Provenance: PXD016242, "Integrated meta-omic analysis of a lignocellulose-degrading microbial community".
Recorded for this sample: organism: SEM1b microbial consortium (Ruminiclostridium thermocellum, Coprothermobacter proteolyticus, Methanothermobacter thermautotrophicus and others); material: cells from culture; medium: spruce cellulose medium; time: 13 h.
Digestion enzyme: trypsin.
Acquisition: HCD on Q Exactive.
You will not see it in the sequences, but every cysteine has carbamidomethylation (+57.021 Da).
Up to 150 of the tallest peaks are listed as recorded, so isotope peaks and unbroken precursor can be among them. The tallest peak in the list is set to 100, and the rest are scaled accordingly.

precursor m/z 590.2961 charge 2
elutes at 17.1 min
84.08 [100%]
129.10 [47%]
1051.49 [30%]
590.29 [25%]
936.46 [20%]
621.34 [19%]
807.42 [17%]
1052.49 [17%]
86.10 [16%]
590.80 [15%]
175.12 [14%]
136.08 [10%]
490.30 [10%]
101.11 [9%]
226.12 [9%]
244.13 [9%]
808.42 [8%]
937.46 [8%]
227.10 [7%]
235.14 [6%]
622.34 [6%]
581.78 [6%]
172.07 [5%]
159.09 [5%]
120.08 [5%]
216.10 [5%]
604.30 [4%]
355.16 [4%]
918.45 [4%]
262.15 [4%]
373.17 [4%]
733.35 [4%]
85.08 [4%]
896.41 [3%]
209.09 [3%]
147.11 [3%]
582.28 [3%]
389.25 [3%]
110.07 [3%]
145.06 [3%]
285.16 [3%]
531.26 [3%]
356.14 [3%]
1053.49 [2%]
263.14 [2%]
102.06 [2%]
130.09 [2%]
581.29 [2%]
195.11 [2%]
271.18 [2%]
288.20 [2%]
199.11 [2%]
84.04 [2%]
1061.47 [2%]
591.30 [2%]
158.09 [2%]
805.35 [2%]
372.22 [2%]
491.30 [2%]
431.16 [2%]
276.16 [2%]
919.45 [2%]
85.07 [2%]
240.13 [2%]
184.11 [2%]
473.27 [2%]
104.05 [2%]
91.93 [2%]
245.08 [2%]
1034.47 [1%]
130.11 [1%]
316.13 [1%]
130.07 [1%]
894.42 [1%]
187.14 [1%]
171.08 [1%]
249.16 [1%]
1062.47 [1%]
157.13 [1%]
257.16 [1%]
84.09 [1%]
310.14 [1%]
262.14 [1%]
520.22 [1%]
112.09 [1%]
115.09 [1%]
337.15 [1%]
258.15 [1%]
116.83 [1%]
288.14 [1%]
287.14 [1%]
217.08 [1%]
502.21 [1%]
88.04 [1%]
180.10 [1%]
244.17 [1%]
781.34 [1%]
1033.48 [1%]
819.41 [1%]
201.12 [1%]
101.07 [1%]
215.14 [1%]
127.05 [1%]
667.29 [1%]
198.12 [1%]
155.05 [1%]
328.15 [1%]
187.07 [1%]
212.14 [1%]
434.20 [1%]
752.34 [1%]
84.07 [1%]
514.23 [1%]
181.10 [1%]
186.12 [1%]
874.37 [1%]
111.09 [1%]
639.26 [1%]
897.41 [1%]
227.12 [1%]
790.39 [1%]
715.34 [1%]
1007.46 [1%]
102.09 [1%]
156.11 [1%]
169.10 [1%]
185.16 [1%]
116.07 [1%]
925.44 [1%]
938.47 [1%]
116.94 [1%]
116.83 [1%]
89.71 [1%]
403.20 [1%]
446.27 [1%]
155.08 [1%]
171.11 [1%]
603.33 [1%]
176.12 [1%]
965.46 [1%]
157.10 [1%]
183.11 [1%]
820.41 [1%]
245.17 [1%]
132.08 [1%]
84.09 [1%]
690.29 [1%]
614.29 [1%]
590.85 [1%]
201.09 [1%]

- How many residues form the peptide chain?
  9 residues.

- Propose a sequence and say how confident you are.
  KDEWMTTIR - secure

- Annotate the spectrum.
  84.08 immonium K-NH3, 1051.49 y(8), 590.29 precursor²⁺, 936.46 y(7), 621.34 y(5), 807.42 y(6), 1052.49 y(8) isotope, 86.10 immonium L/I, 590.80 precursor²⁺ isotope, 175.12 y(1), 490.30 y(4), 101.11 a(1), 226.12 b(2)-H2O, 244.13 b(2), 808.42 y(6) isotope, 937.46 y(7) isotope, 227.10 b(2)-NH3, 622.34 y(5) isotope, 581.78 precursor-NH3²⁺, 159.09 immonium W, 355.16 b(3)-H2O, 918.45 y(7)-H2O, 373.17 b(3), 582.28 precursor-NH3²⁺ isotope, 389.25 y(3), 356.14 b(3)-NH3, 1053.49 y(8) 2nd isotope, 102.06 immonium E, 581.29 precursor-H2O²⁺, 271.18 y(2)-NH3, 288.20 y(2), 84.04 immonium E-H2O, 591.30 precursor²⁺ 2nd isotope, 158.09 y(1)-NH3, 372.22 y(3)-NH3, 491.30 y(4) isotope, 431.16 internal DEW, 919.45 y(7)-H2O isotope, 473.27 y(4)-NH3, 104.05 immonium M, 245.08 internal DE, 316.13 internal EW, 187.14 internal TI-CO, 112.09 immonium R-NH3, 288.14 internal EW-CO, 217.08 internal DE-CO, 88.04 immonium D, 1033.48 y(8)-H2O, 215.14 internal TI, 874.37 b(7)-H2O, 227.12 b(2)-H2O isotope, 790.39 y(6)-NH3, 938.47 y(7) 2nd isotope, 603.33 y(5)-H2O, 176.12 y(1) isotope, 690.29 b(5)
Looks chimeric with: SGAALNFDEEK (2+), giving 145.06 b(2), 147.11 y(1), 216.10 b(3), 276.16 y(2), 287.14 b(4), 520.22 y(4), 667.29 y(5), 781.34 y(6), 894.42 y(7), 965.46 y(8)